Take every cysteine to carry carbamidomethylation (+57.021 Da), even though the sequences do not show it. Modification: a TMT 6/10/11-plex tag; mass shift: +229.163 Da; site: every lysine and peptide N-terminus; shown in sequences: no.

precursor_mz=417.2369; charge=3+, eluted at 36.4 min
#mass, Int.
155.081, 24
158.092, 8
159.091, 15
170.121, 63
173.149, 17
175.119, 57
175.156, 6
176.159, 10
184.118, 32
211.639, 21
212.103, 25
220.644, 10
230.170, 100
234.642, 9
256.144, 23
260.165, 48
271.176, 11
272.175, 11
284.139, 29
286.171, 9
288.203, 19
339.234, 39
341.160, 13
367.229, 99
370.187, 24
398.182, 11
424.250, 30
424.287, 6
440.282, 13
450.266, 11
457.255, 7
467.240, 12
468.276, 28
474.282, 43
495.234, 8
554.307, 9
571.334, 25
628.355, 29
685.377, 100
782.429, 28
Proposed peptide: HTPGGPWIR
Match probability: 0.99
Close rivals: none found
Theoretical neutral mass: 1248.6930 Da | Cleavages seen: 8 of 8 | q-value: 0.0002 | Neutral mass: 1248.689 Da | Order taken from the database: none
Peak labels:
- int. PG, 155.081
- y1-NH3+, 158.092
- imm W, 159.091
- y1+, 175.119
- b1++, 184.118
- int. PGG, 212.103
- whole tag, 230.170
- b2++, 234.642
- int. PW-CO, 256.144
- y2-NH3+, 271.176
- int. PW, 284.139
- y4++, 286.171
- y2+, 288.203
- a1+, 339.234
- int. GPW, 341.160
- b1+, 367.229
- int. GGPW, 398.182
- a2+, 440.282
- b2-H2O+, 450.266
- y3-NH3+, 457.255
- b2+, 468.276
- y3+, 474.282
- int. PGGPW, 495.234
- y4-NH3+, 554.307
- y4+, 571.334
- y5+, 628.355
- y6+, 685.377
- y7+, 782.429

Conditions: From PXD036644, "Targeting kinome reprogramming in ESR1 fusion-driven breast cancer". The study covers Homo sapiens and Mus musculus. Sample conditions: material: patient-derived xenograft tumor; clinical group: ER-positive breast cancer; fraction: 04. The proteins were cleaved with trypsin. Fragmentation: HCD; instrument: LTQ Orbitrap.